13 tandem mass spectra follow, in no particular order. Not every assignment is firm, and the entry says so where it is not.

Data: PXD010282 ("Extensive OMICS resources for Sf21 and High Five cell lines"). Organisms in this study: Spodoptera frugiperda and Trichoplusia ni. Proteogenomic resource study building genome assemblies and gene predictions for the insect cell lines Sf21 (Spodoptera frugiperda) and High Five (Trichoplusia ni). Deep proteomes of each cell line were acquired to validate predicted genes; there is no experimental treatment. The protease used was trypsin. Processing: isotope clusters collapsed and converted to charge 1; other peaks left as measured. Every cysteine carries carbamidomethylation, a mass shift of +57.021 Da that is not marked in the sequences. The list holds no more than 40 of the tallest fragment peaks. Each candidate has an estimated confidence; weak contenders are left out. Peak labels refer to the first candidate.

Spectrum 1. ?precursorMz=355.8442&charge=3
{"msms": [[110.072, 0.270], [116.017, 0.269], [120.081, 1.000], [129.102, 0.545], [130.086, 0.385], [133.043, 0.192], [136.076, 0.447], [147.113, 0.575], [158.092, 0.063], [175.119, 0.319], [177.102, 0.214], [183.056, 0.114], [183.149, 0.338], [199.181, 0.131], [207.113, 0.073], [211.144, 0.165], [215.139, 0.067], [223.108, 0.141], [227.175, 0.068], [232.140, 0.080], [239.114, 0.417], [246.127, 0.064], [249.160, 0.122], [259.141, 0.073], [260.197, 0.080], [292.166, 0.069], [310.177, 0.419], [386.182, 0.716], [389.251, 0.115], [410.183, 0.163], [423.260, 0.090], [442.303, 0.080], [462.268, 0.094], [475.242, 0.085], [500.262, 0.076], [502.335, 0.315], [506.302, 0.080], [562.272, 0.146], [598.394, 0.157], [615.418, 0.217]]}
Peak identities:
120.081	Imm-F
386.182	b3+
147.113	y1+
129.102	y1-H2O+
136.076	Imm-Y
310.177	y2+
239.114	b2+
130.086	y1-NH3+
110.072	Imm-H
133.043	Imm-C(cam)
423.260	y3+
292.166	y2-H2O+
ID: THFPCIYK
Assignment confidence: very likely, 95%
Share of listed intensity explained: 57% | Cleavages seen: 5 of 7 | Measured neutral mass: 1064.511 Da | Residues whose order the peaks leave open: T1-H2, P4-C5

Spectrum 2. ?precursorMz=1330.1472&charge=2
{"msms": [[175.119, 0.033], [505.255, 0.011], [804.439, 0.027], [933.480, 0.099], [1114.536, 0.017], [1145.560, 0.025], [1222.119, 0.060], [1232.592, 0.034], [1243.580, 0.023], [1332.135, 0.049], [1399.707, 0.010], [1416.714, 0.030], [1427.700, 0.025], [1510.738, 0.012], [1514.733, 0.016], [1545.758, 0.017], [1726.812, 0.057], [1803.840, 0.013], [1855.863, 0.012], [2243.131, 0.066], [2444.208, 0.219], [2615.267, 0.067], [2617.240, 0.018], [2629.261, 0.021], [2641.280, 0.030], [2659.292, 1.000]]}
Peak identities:
2659.292	prec+
933.480	y8+
2243.131	y20+
1222.119	y22++
1726.812	b16+
1232.592	y11+
175.119	y1+
1416.714	y13+
804.439	y7+
1145.560	y10+
1427.700	b13+
1243.580	b11+
1114.536	b10+
1545.758	y14+
1514.733	b14+
1803.840	y16+
1855.863	b17+
505.255	y4+
1399.707	a13+
ID: TDAEAVLREEEAISPDELSVAQMR
Assignment confidence: very likely, 90%
Share of listed intensity explained: 79% | Cleavages seen: 11 of 23 | Measured neutral mass: 2658.280 Da | Residues whose order the peaks leave open: T1-D2, A3-E4, A5-R8, A12-I13, P15-D16, L18-V20, A21-M23

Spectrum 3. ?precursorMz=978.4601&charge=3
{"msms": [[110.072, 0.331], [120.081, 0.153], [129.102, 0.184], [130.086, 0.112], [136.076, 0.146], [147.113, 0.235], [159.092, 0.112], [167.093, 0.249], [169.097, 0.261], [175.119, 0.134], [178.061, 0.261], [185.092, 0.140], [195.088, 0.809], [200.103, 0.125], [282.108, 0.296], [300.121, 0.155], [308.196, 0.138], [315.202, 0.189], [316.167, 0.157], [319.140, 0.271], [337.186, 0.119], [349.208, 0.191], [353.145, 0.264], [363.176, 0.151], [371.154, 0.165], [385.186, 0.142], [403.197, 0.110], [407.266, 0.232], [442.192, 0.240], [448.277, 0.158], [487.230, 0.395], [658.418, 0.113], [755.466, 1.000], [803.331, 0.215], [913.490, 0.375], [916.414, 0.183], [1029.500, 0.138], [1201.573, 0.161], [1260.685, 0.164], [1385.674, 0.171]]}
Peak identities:
913.490	y9+
110.072	Imm-H
147.113	y1+
315.202	y3+
129.102	y1-H2O+
136.076	Imm-Y
159.092	Imm-W
130.086	y1-NH3+
ID: EGPIHSIAWNPGNSNEWMAVYGHAPAK
Assignment confidence: toss-up, 60%
Measured neutral mass: 2932.358 Da

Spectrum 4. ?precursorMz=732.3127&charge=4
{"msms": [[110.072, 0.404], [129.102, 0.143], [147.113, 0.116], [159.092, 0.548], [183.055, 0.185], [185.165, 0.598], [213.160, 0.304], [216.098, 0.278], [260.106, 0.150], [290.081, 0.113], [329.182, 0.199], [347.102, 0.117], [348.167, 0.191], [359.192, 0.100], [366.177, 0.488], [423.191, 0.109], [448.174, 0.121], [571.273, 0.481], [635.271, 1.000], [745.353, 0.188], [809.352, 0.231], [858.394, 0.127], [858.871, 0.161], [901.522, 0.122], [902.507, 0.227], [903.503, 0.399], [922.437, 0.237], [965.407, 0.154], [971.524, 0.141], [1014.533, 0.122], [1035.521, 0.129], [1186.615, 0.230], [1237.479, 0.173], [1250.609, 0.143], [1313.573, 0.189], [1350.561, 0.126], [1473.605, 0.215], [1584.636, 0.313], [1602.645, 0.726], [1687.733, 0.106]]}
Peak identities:
635.271	y5+
1602.645	b13+
185.165	LV-CO internal
159.092	Imm-W
366.177	b3+
571.273	y5-CH4SO+
110.072	Imm-H
1584.636	b13-H2O+
213.160	LV internal
1473.605	b12+
348.167	b3-H2O+
1313.573	b11+
965.407	y8+
129.102	y1-H2O+
147.113	y1+
290.081	CE internal
423.191	y3+
359.192	y3-CH4SO+
ID: EVHPGLYHCGYCELVM[Oxidation]SGWPDM[Oxidation]EK
Assignment confidence: very likely, 90%
Share of listed intensity explained: 61% | Cleavages seen: 8 of 23 | Measured neutral mass: 2925.222 Da | Residues whose order the peaks leave open: E1-H3, P4-Y11, L14-M16, S17-W19, P20-D21, M22-E23

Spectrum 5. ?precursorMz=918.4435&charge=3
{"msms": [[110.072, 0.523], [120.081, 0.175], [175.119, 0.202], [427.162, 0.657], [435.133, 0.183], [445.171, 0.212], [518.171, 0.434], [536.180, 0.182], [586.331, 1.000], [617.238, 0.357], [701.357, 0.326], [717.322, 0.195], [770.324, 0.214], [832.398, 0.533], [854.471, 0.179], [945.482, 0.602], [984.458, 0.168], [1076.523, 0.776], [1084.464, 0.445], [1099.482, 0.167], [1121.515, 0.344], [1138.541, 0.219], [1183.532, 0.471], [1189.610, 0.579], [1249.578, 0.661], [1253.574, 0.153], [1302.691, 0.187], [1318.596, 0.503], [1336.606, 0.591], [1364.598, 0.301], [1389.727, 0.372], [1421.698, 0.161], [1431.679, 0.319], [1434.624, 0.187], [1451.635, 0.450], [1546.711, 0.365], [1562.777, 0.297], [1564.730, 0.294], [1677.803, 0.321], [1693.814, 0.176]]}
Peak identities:
586.331	y5+
1076.523	y9+
945.482	y8+
1336.606	a12+
1189.610	y10+
832.398	y7+
110.072	Imm-H
1451.635	b13+
1389.727	y12+
1546.711	b14-H2O+
701.357	y6+
1677.803	b15+
1364.598	b12+
1564.730	b14+
770.324	b7+
175.119	y1+
717.322	b13-H2O++
1302.691	y11+
1099.482	b10+
ID: DPGSCRPDITHQSLLMLMDSPLNR
Assignment confidence: very likely, 90%
Share of listed intensity explained: 55% | Cleavages seen: 11 of 23 | Measured neutral mass: 2752.309 Da | Residues whose order the peaks leave open: D1-P7, D8-T10, H11-Q12, S20-N23

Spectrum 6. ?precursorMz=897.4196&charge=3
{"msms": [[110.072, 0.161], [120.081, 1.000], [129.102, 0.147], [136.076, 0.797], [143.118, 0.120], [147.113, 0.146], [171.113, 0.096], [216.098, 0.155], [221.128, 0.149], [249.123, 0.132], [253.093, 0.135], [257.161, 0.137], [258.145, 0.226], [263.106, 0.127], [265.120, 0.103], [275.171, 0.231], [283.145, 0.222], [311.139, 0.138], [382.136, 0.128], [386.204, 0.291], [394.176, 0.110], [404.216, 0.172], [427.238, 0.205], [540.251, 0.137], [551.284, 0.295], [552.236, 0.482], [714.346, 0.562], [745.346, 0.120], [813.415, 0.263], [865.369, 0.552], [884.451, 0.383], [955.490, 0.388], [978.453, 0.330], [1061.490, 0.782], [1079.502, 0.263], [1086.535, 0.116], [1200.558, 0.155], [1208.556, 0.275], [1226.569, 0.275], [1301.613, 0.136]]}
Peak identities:
120.081	Imm-F
136.076	Imm-Y
1061.490	b10-H2O+
714.346	y5+
865.369	b8+
552.236	b5+
955.490	y8+
884.451	y7+
978.453	b9+
551.284	y4+
386.204	y3-H2O+
1226.569	b11+
1079.502	b10+
813.415	y6+
275.171	y2+
258.145	y2-NH3+
283.145	FY-CO internal
404.216	y3+
110.072	Imm-H
216.098	TN internal
221.128	TF-CO internal
129.102	y1-H2O+
147.113	y1+
311.139	FY internal
540.251	b10++
257.161	y2-H2O+
1301.613	y11+
253.093	HD internal
249.123	TF internal
382.136	EHD internal
143.118	a2+
1086.535	y9+
265.120	YT internal
171.113	b2+
ID: AVEHDPTDITFYTNMAAVYFEQK
Assignment confidence: near certain, 99%
Share of listed intensity explained: 91% | Cleavages seen: 16 of 22 | Measured neutral mass: 2689.237 Da | Residues whose order the peaks leave open: A1-V2, E3-D5, P6-D8, T13-N14

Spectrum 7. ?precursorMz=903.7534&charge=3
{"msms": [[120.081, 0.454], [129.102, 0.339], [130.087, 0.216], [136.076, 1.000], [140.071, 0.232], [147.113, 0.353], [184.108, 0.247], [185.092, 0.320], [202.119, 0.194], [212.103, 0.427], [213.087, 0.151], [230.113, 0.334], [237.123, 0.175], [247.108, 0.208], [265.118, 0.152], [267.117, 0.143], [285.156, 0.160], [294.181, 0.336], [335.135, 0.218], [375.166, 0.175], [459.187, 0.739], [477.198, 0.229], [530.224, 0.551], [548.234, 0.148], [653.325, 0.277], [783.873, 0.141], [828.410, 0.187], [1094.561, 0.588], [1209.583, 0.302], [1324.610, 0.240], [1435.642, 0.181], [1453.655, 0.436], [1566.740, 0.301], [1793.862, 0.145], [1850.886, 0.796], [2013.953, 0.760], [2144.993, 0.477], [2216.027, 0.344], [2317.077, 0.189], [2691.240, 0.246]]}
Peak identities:
136.076	Imm-Y
1850.886	y17+
2013.953	y18+
1094.561	y10+
2144.993	y19+
120.081	Imm-F
1453.655	y13+
212.103	b2-H2O+
147.113	y1+
2216.027	y20+
129.102	y1-H2O+
294.181	y2+
230.113	b2+
1209.583	y11+
1566.740	y14+
653.325	y6+
1324.610	y12+
477.198	b4-NH3+
335.135	YGN internal
130.087	y1-NH3+
247.108	TY-H2O internal
202.119	a2+
2317.077	y21+
1435.642	y13-H2O+
237.123	TY-CO internal
375.166	b3-H2O+
285.156	GNL internal
265.118	TY internal
213.087	b2-NH3+
548.234	b5-NH3+
1793.862	y16+
783.873	y14++
ID: QTYTAMYGNLLEDDLRGDTSGNFK
Assignment confidence: near certain, 99%
Share of listed intensity explained: 80% | Cleavages seen: 15 of 23 | Measured neutral mass: 2708.238 Da | Residues whose order the peaks leave open: Q1-T2, N9-L10, L15-D18, T19-N22

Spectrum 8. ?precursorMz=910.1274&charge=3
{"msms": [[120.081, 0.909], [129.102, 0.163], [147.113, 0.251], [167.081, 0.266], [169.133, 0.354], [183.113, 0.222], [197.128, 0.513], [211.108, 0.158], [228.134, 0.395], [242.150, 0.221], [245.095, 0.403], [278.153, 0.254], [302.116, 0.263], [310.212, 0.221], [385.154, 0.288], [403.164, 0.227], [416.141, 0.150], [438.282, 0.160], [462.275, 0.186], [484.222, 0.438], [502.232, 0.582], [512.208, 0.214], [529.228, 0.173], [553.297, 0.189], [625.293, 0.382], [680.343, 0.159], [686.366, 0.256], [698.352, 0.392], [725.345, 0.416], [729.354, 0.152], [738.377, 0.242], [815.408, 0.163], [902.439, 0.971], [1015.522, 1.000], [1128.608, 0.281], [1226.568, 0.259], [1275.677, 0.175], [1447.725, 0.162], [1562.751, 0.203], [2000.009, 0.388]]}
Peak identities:
1015.522	y9+
902.439	y8+
120.081	Imm-F
502.232	PM[Oxidation]GTV internal
197.128	VP internal
245.095	PM[Oxidation] internal
228.134	b2+
2000.009	y18+
169.133	VP-CO internal
1128.608	y10+
302.116	PM[Oxidation]G internal
686.366	y6+
278.153	y2+
147.113	y1+
403.164	PM[Oxidation]GT internal
242.150	LQ internal
310.212	PVL internal
1562.751	y14+
553.297	PVLQD internal
462.275	y4+
1275.677	y11+
129.102	y1-H2O+
815.408	y7+
1447.725	y13+
211.108	b2-NH3+
729.354	b7+
416.141	QDGD internal
ID: LNPM[Oxidation]GTVPVLQDGDFIISESHAIMK
Assignment confidence: near certain, 99%
Share of listed intensity explained: 72% | Cleavages seen: 13 of 24 | Measured neutral mass: 2727.360 Da | Residues whose order the peaks leave open: L1-N2, P3-V7, P8-Q11, G13-D14, S20-H21, A22-I23

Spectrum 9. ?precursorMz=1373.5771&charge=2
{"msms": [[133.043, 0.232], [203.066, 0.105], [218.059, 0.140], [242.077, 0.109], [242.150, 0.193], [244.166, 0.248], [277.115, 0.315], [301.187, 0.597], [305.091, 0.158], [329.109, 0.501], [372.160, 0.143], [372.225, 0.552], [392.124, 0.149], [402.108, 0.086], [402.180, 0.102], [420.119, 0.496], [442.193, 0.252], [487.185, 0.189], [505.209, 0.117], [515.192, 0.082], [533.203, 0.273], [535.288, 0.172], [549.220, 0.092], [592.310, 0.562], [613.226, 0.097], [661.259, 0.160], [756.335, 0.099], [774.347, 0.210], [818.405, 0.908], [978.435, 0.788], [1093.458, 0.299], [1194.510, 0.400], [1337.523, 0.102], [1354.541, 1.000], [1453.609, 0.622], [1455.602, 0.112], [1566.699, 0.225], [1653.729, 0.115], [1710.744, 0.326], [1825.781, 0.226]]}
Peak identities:
1354.541	y12+
818.405	y8+
978.435	y9+
1453.609	y13+
301.187	y3+
592.310	y6+
372.225	y4+
420.119	b4+
1194.510	y11+
1710.744	y16+
1093.458	y10+
533.203	b5+
244.166	y2+
133.043	Imm-C(cam)
1825.781	y17+
1566.699	y14+
774.347	b7+
242.150	IQ internal
535.288	y5+
661.259	b6+
305.091	SGC internal
392.124	a4+
218.059	GC internal
505.209	a5+
1653.729	y15+
242.077	b3-H2O+
203.066	b2+
1337.523	y12-NH3+
402.180	CIQ internal
756.335	b7-H2O+
402.108	b4-H2O+
515.192	b5-H2O+
ID: DSGCIQLM[Oxidation]DGSIVCTDCPEGYAGPK
Assignment confidence: near certain, 99%
Share of listed intensity explained: 85% | Cleavages seen: 20 of 24 | Measured neutral mass: 2745.140 Da | Residues whose order the peaks leave open: D1-S2, G3-C4, P18-E19, P24-K25

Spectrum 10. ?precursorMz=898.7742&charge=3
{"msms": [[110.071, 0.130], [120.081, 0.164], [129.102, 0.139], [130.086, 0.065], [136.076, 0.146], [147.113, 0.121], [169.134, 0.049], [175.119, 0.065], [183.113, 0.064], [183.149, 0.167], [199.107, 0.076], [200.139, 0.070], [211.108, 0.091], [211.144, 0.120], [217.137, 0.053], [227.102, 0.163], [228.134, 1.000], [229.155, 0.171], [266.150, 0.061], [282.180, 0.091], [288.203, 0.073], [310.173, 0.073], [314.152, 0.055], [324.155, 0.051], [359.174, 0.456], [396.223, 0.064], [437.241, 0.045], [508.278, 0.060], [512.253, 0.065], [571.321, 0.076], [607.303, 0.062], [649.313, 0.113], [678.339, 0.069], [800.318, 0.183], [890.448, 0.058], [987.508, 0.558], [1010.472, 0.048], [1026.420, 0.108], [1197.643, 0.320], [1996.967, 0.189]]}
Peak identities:
228.134	b2+
987.508	y9+
359.174	b3+
1197.643	y11+
1996.967	y18+
183.149	LP-CO internal
227.102	PE internal
136.076	Imm-Y
129.102	y1-H2O+
110.071	Imm-H
147.113	y1+
211.144	LP internal
649.313	y5+
211.108	b2-NH3+
282.180	PLA internal
199.107	PE-CO internal
310.173	y2+
200.139	a2+
130.086	y1-NH3+
512.253	y4+
396.223	PLAN internal
607.303	PGALHM internal
508.278	PEPLA internal
890.448	y8+
324.155	PEP internal
437.241	LPEP internal
ID: LNMLPEPLANCEDPLPGALHMAYK
Assignment confidence: very likely, 90%
Share of listed intensity explained: 78% | Cleavages seen: 10 of 23 | Measured neutral mass: 2693.301 Da | Residues whose order the peaks leave open: L1-N2, L4-E6, P7-D13, P14-L15, G17-L19, M21-A22

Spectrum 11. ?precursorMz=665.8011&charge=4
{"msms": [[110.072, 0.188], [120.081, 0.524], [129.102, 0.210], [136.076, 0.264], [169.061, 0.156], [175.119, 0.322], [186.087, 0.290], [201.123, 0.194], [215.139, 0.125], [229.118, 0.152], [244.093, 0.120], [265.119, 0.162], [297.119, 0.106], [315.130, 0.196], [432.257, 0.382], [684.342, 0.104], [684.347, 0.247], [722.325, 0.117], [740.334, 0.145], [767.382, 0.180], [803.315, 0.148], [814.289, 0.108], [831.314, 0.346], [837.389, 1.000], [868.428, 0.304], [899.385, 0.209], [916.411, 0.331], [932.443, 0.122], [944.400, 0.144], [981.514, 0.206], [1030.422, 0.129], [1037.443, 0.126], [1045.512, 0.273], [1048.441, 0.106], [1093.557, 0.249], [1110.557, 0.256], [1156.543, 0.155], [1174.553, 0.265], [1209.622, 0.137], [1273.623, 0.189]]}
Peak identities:
120.081	Imm-F
432.257	y4+
831.314	b7+
916.411	a8+
175.119	y1+
868.428	y8-CH4SO+
1045.512	y9+
1174.553	y10+
1110.557	y10-CH4SO+
981.514	y9-CH4SO+
315.130	EGQ internal
1273.623	y11+
110.072	Imm-H
767.382	y7-CH4SO+
944.400	b8+
1209.622	y11-CH4SO+
814.289	b7-NH3+
297.119	EGQ-H2O internal
1048.441	b18-H2O++
684.342	y6+
ID: FNSHACNLEGQEVELTM[Oxidation]HDGTVR
Assignment confidence: very likely, 90%
Share of listed intensity explained: 52% | Cleavages seen: 8 of 22 | Measured neutral mass: 2659.175 Da | Residues whose order the peaks leave open: F1-N7, E9-E12, L15-M17, H18-D19, G20-V22

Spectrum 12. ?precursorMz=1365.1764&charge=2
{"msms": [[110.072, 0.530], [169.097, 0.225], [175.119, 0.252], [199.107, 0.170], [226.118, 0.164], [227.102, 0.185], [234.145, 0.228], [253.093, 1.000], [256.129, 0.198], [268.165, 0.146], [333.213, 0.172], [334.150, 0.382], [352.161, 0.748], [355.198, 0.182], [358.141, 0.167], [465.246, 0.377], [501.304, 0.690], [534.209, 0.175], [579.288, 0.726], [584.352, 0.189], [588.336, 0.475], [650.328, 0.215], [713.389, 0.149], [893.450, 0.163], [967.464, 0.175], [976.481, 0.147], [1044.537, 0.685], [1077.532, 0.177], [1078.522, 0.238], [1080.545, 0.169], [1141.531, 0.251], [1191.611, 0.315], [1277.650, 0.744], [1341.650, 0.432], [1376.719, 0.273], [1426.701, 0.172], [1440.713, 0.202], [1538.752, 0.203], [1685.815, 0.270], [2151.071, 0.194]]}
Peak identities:
253.093	b2+
352.161	b3+
579.288	b5+
501.304	y5+
1044.537	y10+
110.072	Imm-H
588.336	y6+
334.150	b3-H2O+
465.246	b4+
1191.611	y11+
1685.815	b14+
234.145	y2+
169.097	PA internal
1538.752	b13+
256.129	SPA internal
2151.071	y19+
227.102	PE internal
355.198	VSPA internal
967.464	b8+
333.213	y3+
199.107	PE-CO internal
1080.545	b9+
358.141	PEM internal
226.118	PQ internal
268.165	PAV internal
ID: HDVINPQYLEDTLFPEMVSPAVSK
Assignment confidence: near certain, 99%
Share of listed intensity explained: 70% | Cleavages seen: 12 of 23 | Measured neutral mass: 2728.338 Da | Residues whose order the peaks leave open: H1-D2, P6-Y8, E10-L13, P15-V18, P20-A21, S23-K24

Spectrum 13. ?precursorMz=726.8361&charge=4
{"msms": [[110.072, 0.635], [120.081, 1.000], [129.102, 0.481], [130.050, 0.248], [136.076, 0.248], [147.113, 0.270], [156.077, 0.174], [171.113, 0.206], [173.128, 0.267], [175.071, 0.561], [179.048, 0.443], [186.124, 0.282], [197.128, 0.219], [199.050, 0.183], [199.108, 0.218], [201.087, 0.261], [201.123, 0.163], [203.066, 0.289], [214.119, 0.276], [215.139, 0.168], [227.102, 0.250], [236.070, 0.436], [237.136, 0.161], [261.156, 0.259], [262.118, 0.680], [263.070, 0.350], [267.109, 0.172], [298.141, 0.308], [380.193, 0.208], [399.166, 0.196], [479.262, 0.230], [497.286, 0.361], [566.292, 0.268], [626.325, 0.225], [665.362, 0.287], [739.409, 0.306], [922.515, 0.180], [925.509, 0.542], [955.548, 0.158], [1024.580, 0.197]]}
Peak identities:
110.072	Imm-H
175.071	a2+
925.509	y8+
129.102	y1-H2O+
497.286	y4+
298.141	b3-H2O+
739.409	y6+
203.066	b2+
147.113	y1+
261.156	y2+
479.262	VIEH internal
626.325	y5+
380.193	IEH internal
1024.580	y9+
ID: DSIDMVNM[Oxidation]KDDDNEELVSVIEHVNK
Assignment confidence: toss-up, 45%
Also possible: DSIDM[Oxidation]VNMKDDDNEELVSVIEHVNK, toss-up, 45%
The doubt is over which residue is modified.
Measured neutral mass: 2903.315 Da